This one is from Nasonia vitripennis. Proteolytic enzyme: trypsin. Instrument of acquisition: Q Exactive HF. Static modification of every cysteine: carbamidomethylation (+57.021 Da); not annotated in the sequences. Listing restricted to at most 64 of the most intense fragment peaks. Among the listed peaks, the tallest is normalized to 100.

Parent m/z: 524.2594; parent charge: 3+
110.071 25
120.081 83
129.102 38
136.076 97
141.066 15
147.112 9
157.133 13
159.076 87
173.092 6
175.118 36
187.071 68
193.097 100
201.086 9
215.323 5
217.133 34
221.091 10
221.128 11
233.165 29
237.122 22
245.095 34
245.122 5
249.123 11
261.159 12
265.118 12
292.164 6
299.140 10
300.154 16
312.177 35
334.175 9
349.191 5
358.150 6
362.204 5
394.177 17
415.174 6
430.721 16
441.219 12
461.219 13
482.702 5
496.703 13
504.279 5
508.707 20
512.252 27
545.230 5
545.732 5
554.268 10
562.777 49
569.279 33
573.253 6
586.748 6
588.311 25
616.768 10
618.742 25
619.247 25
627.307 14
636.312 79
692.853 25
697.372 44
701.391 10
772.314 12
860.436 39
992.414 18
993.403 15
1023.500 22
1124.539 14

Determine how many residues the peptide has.
A total of 12 residues.

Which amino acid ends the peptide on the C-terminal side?
R = arginine.

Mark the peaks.
m/z 175.12: y1+ +R
m/z 312.18: y2+ +H
m/z 441.22: y3+ +E
m/z 569.28: y4+ +Q
m/z 697.37: y5+ +K
m/z 349.19: y5++
m/z 860.44: y6+ +Y
m/z 430.72: y6++
m/z 1023.50: y7+ +Y
m/z 512.25: y7++
m/z 1124.54: y8+ +T
m/z 562.78: y8++
m/z 636.31: y9++ +F
m/z 692.85: y10++ +L
m/z 187.07: b2+ +DA
m/z 300.15: b3+ +L
m/z 554.27: y8-NH3++
m/z 627.31: y9-H2O++
m/z 159.08: a2+
m/z 221.13: FT-CO internal
m/z 233.17: LF-CO internal
m/z 237.12: TY-CO internal
m/z 249.12: FT internal
m/z 261.16: LF internal
m/z 265.12: TY internal
m/z 292.16: YK internal
m/z 362.20: LFT internal
m/z 110.07: H immonium
m/z 120.08: F immonium
m/z 136.08: Y immonium

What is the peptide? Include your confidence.
  DALFTYYKQEHR	confident

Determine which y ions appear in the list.
y1, y2, y3, y4, y5, y6, y7, y8, y9 and y10.

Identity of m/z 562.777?
The ion observed at m/z 562.777 is y8++. It represents the last 8 residues (TYYKQEHR), charge 2+.